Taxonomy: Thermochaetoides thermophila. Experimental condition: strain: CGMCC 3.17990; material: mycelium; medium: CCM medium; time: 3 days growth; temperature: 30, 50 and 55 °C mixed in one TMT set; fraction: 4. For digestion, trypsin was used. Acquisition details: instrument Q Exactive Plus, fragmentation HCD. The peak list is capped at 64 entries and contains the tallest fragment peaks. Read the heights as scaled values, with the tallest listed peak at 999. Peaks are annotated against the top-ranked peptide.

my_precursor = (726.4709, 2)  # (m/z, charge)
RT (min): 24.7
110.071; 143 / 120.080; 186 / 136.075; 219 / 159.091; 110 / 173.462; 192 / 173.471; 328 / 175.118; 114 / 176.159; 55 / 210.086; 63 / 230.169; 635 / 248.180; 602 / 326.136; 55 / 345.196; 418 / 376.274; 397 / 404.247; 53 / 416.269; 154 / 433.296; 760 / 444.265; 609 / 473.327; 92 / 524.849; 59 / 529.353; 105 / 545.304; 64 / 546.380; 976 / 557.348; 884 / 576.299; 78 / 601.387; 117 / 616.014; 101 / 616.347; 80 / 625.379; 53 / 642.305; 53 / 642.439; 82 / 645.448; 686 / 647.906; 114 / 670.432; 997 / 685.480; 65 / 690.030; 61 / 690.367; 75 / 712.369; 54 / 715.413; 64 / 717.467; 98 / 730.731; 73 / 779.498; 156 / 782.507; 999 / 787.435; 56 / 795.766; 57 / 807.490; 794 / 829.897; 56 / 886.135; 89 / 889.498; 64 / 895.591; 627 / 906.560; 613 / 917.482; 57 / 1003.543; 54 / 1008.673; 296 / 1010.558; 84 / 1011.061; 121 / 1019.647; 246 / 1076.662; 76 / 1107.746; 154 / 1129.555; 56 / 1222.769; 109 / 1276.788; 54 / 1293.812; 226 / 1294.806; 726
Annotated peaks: 376.274 = y1 | 433.296 = y2 | 546.380 = y3 | 645.448 = y4 | 782.507 = y5 | 895.591 = y6 | 1008.673 = y7 | 1107.746 = y8 | 345.196 = b1 | 444.265 = b2 | 557.348 = b3 | 670.432 = b4 | 807.490 = b5 | 404.247 = b5++ | 906.560 = b6 | 1019.647 = b7 | 1076.662 = b8 | 416.269 = a2 | 529.353 = a3 | 642.439 = a4 | 779.498 = a5 | 717.467 = prec-H2O++ | 110.071 = immonium H | 230.169 = cleaved tag
Candidates:
- (tmt)-DVILHVIGK(tmt) (high)
Monoisotopic mass: 1450.9277 Da
Error: -0.3 ppm
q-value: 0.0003
Protein: 3-isopropylmalate dehydratase (CTHT_0030240, G0S3Q4)
Protein positions: 194-202
Taxon: Chaetomium thermophilum
Neutral mass: 1450.927 Da